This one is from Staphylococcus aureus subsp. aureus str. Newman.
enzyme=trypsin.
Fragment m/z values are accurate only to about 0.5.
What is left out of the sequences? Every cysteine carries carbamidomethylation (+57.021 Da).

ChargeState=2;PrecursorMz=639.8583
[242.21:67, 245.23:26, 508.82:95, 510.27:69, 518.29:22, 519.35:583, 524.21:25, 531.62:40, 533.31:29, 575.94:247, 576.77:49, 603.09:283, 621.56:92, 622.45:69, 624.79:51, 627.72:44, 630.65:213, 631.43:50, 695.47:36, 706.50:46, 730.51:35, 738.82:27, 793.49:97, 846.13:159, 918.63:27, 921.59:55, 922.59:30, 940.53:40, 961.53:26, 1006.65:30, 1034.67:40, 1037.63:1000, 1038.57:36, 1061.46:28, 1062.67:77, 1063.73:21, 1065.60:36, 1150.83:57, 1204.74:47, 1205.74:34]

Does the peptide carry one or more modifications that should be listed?
No modifications to list.

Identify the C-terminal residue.
K, that is, lysine.

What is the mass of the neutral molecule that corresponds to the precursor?
Mass (neutral) 1277.702 Da, computed as (m/z − 1.00728) × 2.

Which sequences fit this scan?
* KIPFSPEYVAK (secure, 99%)

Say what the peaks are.
706.50 (y6) | 793.49 (y7) | 940.53 (y8) | 1037.63 (y9) | 519.35 (y9++) | 1150.83 (y10) | 575.94 (y10++) | 242.21 (b2) | 630.65 (precursor-H2O++) | 1038.57 (y9 M+1)

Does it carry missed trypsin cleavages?
1, on the C-terminal side of K1.

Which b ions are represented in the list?
b2.

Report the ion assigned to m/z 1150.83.
m/z 1150.83 is labelled y10, which refers to the last 10 residues (IPFSPEYVAK), charge 1+.